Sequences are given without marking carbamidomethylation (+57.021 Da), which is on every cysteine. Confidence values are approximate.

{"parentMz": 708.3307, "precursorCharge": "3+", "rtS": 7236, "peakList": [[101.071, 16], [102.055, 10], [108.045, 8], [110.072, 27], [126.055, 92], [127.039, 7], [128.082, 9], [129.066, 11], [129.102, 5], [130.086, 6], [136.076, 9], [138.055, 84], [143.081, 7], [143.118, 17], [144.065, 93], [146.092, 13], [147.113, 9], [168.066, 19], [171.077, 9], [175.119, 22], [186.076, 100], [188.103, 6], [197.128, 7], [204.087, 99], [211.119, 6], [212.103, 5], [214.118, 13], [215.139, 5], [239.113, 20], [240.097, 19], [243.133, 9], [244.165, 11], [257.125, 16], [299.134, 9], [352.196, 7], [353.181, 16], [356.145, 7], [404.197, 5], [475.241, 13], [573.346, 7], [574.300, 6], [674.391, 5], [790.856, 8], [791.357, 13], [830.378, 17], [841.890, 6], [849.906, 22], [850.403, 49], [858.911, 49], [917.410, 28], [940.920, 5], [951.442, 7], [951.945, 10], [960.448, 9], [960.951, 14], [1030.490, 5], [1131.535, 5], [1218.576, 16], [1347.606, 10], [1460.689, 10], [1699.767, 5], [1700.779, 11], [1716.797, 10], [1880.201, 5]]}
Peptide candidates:
1. QQLESTISPEEYHR plus O-linked sugar of composition HexNAc2 (+406.159 Da), site not determined | high, 90%
Measured neutral mass: 2121.970 Da
Marked peaks: 101.071: a_1 | 102.055: E immonium | 110.072: H immonium | 136.076: Y immonium | 138.055: HexNAc fragment | 144.065: HexNAc fragment | 168.066: HexNAc-2H2O | 175.119: y_1 | 186.076: HexNAc-H2O | 197.128: int(TI-H2O) | 204.087: HexNAc | 215.139: int(TI) | 239.113: b_2-H2O | 240.097: b_2-NH3 | 243.133: int(LE) | 257.125: b_2 | 352.196: b_3-H2O | 353.181: b_3-NH3 | 356.145: int(PEE) | 475.241: y_3 | 830.378: y_6 | 858.911: Y0++ | 917.410: y_7 | 960.448: Y1++ | 960.951: Y1++ 13C | 1030.490: y_8 | 1131.535: y_9 | 1218.576: y_10 | 1347.606: y_11 | 1460.689: y_12 | 1716.797: Y0

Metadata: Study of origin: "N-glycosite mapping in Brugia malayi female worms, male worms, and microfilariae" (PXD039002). The sample was obtained from Brugia malayi. Recorded for this sample: material: whole worms; time: adult male; treatment: PNGase F deglycosylation in 18O water; extract: total tryptic peptides (no enrichment). Protease: trypsin. Instrument = Q Exactive.